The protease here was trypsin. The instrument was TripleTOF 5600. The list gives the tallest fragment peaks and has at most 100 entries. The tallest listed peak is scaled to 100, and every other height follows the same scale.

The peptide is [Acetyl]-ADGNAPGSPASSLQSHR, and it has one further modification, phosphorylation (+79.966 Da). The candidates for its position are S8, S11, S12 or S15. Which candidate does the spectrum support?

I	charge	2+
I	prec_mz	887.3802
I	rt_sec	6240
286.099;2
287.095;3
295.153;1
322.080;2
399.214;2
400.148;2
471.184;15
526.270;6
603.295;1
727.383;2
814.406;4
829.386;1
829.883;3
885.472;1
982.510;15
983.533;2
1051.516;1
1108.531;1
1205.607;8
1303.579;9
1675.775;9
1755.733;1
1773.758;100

Compatible with y7 at 814.406 and y9 at 982.510: S8. Not compatible: S11. y6 at 727.383, y7 at 814.406 and y9 at 982.510 can be explained by S8 but not by S12. Ion(s) y6 at 727.383, y7 at 814.406 and y9 at 982.510: match for S8, no match for S15. Modification site S8, peptide [Acetyl]-ADGNAPGS[Phospho]PASSLQSHR.

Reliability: 99%
Peak annotations:
b3 286.099
y2-17 295.153
int PGS[Phospho] 322.080
y3 399.214
b4 400.148
b5 471.184
y10-98^2+ 526.270
y12-98^2+ 603.295
y6 727.383
y7 814.406
y9 982.510
y10-98 1051.516
y11-98 1108.531
y12-98 1205.607
y12 1303.579
p 1773.758